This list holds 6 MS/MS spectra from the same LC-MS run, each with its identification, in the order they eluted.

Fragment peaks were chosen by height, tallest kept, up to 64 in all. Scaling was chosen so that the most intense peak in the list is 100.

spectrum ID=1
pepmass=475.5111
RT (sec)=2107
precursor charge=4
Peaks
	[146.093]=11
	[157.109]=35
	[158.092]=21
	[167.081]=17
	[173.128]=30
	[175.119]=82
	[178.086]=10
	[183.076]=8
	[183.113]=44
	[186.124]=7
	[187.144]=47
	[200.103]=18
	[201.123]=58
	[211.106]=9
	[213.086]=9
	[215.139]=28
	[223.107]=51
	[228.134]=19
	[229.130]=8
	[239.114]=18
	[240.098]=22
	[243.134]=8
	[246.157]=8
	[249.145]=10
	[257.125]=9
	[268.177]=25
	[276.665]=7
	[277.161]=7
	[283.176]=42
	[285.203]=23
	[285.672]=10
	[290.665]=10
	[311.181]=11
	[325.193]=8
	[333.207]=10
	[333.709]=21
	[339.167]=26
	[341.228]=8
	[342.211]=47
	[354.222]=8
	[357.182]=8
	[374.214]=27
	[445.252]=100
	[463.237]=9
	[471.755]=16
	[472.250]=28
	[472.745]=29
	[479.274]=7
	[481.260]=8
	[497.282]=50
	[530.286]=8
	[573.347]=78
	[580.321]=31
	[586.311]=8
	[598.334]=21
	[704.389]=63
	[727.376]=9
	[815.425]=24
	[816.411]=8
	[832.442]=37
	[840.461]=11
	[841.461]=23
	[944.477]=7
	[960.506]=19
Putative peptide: RKPDTIEVQQMKAQAR (0.99)
PTMs: none | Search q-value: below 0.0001 | Order not shown by the fragments: R1-K2, P3-D4, I6-E7
Peak assignments: y1-H2O 157.109, y1-NH3 158.092, y1 175.119, int(TI-CO) 187.144, int(AQ) 200.103, int(PD) 213.086, int(TI) 215.139, int(VQ) 228.134, y2-NH3 229.130, int(IE) 243.134, y2 246.157, b4++ 249.145, int(QQ) 257.125, b2-NH3 268.177, b2 285.203, b5-H2O++ 290.665, y3 374.214, y4 445.252, b4-H2O 479.274, b4 497.282, y9++ 530.286, y5 573.347, b5-H2O 580.321, b5 598.334, y6 704.389, y7-NH3 815.425, y7 832.442, b7 840.461, y8 960.506

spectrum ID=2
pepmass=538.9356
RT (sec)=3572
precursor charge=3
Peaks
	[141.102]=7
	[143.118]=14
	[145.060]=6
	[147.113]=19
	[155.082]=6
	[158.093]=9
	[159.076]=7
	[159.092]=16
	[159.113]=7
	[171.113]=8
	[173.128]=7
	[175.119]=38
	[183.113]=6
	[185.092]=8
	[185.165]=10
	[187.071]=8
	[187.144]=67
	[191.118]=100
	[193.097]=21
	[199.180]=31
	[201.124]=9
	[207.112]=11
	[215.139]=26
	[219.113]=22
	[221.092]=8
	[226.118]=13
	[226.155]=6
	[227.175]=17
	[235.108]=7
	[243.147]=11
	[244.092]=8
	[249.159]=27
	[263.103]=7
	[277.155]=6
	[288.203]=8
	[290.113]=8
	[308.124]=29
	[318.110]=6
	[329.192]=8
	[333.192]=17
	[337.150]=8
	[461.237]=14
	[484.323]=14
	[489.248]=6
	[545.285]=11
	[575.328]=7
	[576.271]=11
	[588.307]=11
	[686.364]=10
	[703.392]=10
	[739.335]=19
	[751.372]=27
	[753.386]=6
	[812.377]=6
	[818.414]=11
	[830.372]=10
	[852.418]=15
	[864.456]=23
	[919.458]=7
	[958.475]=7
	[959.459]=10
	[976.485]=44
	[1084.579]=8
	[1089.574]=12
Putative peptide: AFSGYLGTDQNKWK (0.99)
PTMs: none | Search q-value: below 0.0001 | Order not shown by the fragments: A1-F2, S3-Y5, N11-K12
Peak assignments: y1 147.113, imm W 159.092, a2 191.118, b2 219.113, int(SGY-H2O) 290.113, int(SGY) 308.124, y2 333.192, y9++ 545.285, y4 575.328, y5-NH3 686.364, y5 703.392, y6 818.414, y7 919.458, y8-H2O 958.475, y8-NH3 959.459, y8 976.485, y9 1089.574

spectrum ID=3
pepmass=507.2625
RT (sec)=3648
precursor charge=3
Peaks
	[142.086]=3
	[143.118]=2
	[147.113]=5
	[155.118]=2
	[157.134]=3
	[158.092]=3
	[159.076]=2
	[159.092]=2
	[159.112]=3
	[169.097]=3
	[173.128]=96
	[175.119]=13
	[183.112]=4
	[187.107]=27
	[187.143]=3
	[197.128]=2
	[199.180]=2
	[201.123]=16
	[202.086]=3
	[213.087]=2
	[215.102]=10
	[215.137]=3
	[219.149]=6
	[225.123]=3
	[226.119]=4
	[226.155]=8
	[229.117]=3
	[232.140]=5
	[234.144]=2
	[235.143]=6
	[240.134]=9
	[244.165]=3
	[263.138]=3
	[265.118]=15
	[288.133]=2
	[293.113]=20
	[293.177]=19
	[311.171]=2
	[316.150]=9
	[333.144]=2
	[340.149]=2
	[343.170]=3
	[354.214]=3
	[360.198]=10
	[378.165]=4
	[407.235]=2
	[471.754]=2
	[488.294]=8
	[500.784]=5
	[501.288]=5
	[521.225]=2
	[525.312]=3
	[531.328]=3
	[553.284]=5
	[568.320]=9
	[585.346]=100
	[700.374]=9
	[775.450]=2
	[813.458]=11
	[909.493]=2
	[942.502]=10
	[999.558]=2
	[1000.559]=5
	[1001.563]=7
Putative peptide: SLDVYELDPKQGR (0.99)
PTMs: none | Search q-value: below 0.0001 | Order not shown by the fragments: S1-L2
Peak assignments: y1-NH3 158.092, a2 173.128, y1 175.119, b2-H2O 183.112, int(DV-CO) 187.107, b2 201.123, int(DP) 213.087, int(DV) 215.102, int(PK) 226.155, int(LD) 229.117, y2 232.140, int(VY-CO) 235.143, int(VY) 263.138, int(YE-CO) 265.118, int(YE) 293.113, y5++ 293.177, b3 316.150, y3-NH3 343.170, int(PKQ) 354.214, y3 360.198, int(DVY) 378.165, y7++ 407.235, y8++ 471.754, y4 488.294, int(YELD) 521.225, y9++ 553.284, y5-NH3 568.320, y5 585.346, y6 700.374, y7 813.458, y8 942.502

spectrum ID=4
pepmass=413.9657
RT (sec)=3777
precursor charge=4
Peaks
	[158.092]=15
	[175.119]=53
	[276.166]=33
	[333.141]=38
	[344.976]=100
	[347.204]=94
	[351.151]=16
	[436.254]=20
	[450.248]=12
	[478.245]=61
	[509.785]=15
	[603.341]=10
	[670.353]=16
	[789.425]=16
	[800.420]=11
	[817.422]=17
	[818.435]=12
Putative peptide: TKEGVREVFEMATR (0.90)
PTMs: none | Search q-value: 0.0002 | Order not shown by the fragments: T1-E7, F9-E10
Peak assignments: y1-NH3 158.092, y1 175.119, y2 276.166, y3 347.204, b8++ 450.248, y4 478.245, b7 800.420

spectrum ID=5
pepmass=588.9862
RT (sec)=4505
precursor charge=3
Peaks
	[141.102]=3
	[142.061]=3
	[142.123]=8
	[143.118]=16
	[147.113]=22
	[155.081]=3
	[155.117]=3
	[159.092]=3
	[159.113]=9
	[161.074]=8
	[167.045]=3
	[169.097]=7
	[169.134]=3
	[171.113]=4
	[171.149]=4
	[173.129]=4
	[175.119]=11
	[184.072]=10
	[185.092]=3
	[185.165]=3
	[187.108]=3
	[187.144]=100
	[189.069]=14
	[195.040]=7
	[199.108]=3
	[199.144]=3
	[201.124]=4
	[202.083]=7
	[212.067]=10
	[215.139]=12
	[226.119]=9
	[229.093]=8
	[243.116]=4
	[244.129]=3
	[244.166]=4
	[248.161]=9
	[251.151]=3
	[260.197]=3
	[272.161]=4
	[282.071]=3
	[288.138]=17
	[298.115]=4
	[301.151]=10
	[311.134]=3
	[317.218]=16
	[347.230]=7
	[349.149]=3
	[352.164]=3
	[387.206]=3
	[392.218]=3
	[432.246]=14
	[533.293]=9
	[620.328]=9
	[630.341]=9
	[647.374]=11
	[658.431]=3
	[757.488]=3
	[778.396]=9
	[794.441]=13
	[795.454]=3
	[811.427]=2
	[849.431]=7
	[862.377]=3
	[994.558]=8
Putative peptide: NNSVIDKSLFSNVVTK (0.90)
PTMs: none | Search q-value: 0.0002 | Order not shown by the fragments: S3-K7, S8-L9, S11-V13
Peak assignments: y1 147.113, b2-NH3 212.067, y4-NH3++ 215.139, b2 229.093, y2 248.161, y5-NH3++ 272.161, b3-H2O 298.115, int(NSV) 301.151, y3 347.230, int(FSN) 349.149, y6-NH3 630.341, y6 647.374, y7 794.441, y9 994.558

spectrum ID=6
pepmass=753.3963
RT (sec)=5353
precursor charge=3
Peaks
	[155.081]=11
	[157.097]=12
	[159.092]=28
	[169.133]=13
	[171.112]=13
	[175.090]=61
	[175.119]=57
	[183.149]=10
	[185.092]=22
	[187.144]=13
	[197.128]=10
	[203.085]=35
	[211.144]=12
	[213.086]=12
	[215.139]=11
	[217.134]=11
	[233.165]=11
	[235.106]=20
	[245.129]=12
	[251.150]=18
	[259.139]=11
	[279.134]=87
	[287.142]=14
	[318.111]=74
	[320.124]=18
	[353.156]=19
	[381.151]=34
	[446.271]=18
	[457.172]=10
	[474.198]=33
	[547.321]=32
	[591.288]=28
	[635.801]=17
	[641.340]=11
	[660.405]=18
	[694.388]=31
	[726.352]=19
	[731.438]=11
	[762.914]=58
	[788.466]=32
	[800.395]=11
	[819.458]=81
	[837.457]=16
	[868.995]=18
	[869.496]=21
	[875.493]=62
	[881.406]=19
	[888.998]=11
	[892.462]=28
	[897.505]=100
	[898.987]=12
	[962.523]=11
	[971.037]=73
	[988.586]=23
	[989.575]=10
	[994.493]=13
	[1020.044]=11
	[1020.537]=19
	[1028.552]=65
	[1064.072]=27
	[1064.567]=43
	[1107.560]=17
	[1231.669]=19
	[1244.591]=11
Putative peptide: MADFGVLHRNELSGALTGLTR (0.99)
PTMs: none | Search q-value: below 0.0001 | Order not shown by the fragments: N10-E11, G18-T20
Peak assignments: int(GV) 157.097, int(GL) 171.112, a2 175.090, y1 175.119, int(LT-CO) 187.144, int(LT-H2O) 197.128, b2 203.085, int(LT) 215.139, int(LH) 251.150, y2-NH3 259.139, b3 318.111, int(DFG) 320.124, y4 446.271, y5 547.321, b11++ 635.801, y6 660.405, y13++ 694.388, y7 731.438, y14++ 762.914, y8 788.466, y15++ 819.458, y16++ 868.995, y16++ isotope 869.496, y9 875.493, y17-NH3++ 888.998, y17++ 897.505, y18-NH3++ 962.523, y18++ 971.037, y10 988.586, y19-NH3++ 1020.044, y19-NH3++ isotope 1020.537, y19++ 1028.552, y20++ 1064.072, y20++ isotope 1064.567, y12 1231.669

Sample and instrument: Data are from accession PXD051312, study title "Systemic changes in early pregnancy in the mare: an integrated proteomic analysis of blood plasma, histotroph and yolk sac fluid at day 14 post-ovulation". Derived from Equus caballus. For digestion, trypsin was used. These are HCD spectra.